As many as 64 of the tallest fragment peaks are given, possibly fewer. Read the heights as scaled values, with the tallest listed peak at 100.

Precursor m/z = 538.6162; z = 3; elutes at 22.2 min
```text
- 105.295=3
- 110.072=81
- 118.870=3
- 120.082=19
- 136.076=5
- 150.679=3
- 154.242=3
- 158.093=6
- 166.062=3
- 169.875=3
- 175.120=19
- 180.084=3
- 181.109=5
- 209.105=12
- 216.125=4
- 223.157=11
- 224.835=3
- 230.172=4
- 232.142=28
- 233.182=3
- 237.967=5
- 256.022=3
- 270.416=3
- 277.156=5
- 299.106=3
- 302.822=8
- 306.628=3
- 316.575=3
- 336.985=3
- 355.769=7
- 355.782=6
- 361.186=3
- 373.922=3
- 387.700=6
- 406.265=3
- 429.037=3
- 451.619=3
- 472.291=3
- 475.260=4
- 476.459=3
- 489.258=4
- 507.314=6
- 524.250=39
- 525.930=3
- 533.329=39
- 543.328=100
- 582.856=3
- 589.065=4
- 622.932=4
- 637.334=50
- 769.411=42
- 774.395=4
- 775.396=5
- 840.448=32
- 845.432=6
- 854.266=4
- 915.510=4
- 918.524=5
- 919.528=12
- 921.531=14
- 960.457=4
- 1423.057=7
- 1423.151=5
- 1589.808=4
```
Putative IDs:
  [+304.2071]-TTFDAHIYEGR	secure
Molecular formula: C66[13C]7H109N17[15N]2O22 | Theoretical neutral mass: 1612.8170 Da | Cleavages seen: 10 of 10 | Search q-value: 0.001 | Source protein: Protein kinase C delta type (Prkcd, P28867) | Position in protein: 57-67 | Measured neutral mass: 1612.827 Da
Interpreted peaks: 175.120 = y1; 232.142 = y2; 361.186 = y3; 524.250 = y4; 637.334 = y5; 774.395 = y6; 387.700 = y6++; 845.432 = y7; 960.457 = y8; 406.265 = b1; 507.314 = b2; 769.411 = b4; 840.448 = b5; 489.258 = b6++; 158.093 = y1-NH3; 181.109 = int(AH-CO); 209.105 = int(AH); 277.156 = int(IY); 110.072 = imm(H); 120.082 = imm(F); 136.076 = imm(Y)

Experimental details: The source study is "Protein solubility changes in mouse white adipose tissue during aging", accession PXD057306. Species sampled: Mus musculus. Conditions of this sample: run type: fraction series; material: white adipose tissue; fraction: basic pH reverse phase fraction 26. The peptides come from proteins digested with trypsin. The spectra come from Q Exactive HF, and fragmentation was by HCD.